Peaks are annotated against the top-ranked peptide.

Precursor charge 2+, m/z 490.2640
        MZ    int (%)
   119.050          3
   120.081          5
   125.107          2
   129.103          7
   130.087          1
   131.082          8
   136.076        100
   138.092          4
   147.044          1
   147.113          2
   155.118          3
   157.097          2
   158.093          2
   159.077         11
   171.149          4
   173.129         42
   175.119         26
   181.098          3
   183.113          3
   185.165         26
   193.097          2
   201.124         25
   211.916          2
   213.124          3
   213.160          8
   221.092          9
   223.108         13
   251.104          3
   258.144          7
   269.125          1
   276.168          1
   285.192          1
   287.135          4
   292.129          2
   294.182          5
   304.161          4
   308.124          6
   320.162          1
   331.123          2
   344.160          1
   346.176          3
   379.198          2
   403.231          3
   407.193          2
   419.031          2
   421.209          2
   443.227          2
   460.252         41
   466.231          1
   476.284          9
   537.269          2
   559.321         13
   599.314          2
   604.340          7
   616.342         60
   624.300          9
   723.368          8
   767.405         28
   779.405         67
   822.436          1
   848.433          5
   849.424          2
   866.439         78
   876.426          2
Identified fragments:
m/z 175.119: y1 +R
m/z 304.161: y2 +E
m/z 403.231: y3 +V
m/z 460.252: y4 +G
m/z 559.321: y5 +V
m/z 616.342: y6 +G
m/z 779.405: y7 +Y
m/z 866.439: y8 +S
m/z 201.124: b2 +IS
m/z 421.209: b4 +YG
m/z 158.093: y1-NH3
m/z 287.135: y2-NH3
m/z 443.227: y4-NH3
m/z 599.314: y6-NH3
m/z 848.433: y8-H2O
m/z 183.113: b2-H2O
m/z 346.176: b3-H2O
m/z 173.129: a2
m/z 129.103: int GV-CO
m/z 157.097: int GV
m/z 193.097: int YG-CO
m/z 221.092: int YG
m/z 223.108: int SY-CO
m/z 251.104: int SY
m/z 308.124: int SYG
m/z 320.162: int YGV
m/z 407.193: int SYGV
m/z 136.076: immonium Y
Peptide call: ISYGVGVER (0.99)
PTMs: none
Molecular formula: C43H70N12O14
Calculated mass: 978.5134 Da
Mass error: +0.0 ppm
Intensity explained: 75%
Backbone bonds with an ion: 8 of 8
Protein match: Large ribosomal subunit protein bL19 (rplS, O31742)
Taxon: Bacillus subtilis
Precursor neutral mass: 978.513 Da
Stretches of unproven order: none

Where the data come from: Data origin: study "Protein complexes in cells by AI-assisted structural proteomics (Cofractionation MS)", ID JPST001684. Sample source (organism): Bacillus subtilis subsp. subtilis str. 168. Sample details: strain: 168. Protease used: trypsin. The spectra were recorded on Q Exactive.